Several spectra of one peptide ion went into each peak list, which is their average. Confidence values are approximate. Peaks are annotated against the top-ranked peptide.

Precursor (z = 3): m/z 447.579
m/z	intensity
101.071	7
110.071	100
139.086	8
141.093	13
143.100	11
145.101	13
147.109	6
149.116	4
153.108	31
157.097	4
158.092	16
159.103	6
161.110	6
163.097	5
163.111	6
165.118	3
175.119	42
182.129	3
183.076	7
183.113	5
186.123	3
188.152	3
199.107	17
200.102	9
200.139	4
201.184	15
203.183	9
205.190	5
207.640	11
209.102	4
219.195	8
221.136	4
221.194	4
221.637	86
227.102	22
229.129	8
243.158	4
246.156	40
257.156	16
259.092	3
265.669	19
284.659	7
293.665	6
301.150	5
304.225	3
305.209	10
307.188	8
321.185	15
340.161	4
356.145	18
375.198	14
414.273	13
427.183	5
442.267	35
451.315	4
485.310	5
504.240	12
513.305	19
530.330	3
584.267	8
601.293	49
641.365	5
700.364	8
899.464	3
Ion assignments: y1 +R 175.119 | y2 +A 246.156 | y3 +E 375.198 | y4 +E 504.240 | y5 +P 601.293 | y5 2+ 301.150 | y6 +V 700.364 | y8 +AQ 899.464 | b1 +(itraq8)-H 442.267 | b1 2+ 221.637 | b2 +A 513.305 | b2 2+ 257.156 | b3 +Q 641.365 | b3 2+ 321.185 | y1-NH3 158.092 | y2-NH3 229.129 | y5-NH3 584.267 | a1 414.273 | a2 485.310 | int PE-CO 199.107 | int AQ 200.102 | int PE 227.102 | int EE 259.092 | int PEE 356.145 | int PEEA 427.183 | Q immonium 101.071 | H immonium 110.071 | intact tag 305.209
Match: (itraq8)-HAQVPEEAR
Probability correct: 99%
Also possible: n/a
Formula: C50[13C]7H93N18[15N]O18 | Calculated monoisotopic mass: 1339.7151 Da | Intensity explained: 70% | Backbone bonds with an ion: 8 of 8 | Protein: Chaperone protein ClpC1, chloroplastic (CLPC1, Q9FI56) | Species: Arabidopsis thaliana

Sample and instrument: The biological material was derived from Arabidopsis thaliana. Fragmentation: HCD.